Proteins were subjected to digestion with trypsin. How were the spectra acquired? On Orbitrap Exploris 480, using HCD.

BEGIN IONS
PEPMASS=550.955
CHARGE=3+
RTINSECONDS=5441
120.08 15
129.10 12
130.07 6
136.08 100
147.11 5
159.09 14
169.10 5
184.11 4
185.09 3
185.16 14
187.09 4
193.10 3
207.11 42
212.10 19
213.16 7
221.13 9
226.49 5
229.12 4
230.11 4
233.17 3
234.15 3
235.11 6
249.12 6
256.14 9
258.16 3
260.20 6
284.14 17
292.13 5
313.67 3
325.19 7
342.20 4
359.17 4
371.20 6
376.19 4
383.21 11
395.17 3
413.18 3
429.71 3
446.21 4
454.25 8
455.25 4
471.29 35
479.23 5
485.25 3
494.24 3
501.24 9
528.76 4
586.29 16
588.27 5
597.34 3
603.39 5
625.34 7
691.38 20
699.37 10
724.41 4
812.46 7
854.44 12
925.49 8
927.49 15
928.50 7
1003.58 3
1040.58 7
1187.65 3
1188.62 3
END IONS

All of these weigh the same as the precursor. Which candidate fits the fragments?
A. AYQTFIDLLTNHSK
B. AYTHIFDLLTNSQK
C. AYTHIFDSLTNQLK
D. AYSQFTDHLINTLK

A: AYQTFIDLLTNHSK. Matches (b and y ions) = 11 for A, 3 for B, 4 for C and 3 for D.

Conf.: 99%
Peak labels: imm F 120.08, y1-H2O 129.10, imm Y 136.08, y1 147.11, a2 207.11, int(QT-H2O) 212.10, int(TF-CO) 221.13, int(ID) 229.12, int(QT) 230.11, y2 234.15, b2 235.11, int(TF) 249.12, int(YQ) 292.13, int(IDL) 342.20, y3 371.20, int(FID) 376.19, b4-H2O 446.21, y8-H2O²⁺ 455.25, y4 485.25, y5 586.29, y6 699.37, y7 812.46, y8 927.49, y9 1040.58, y10 1187.65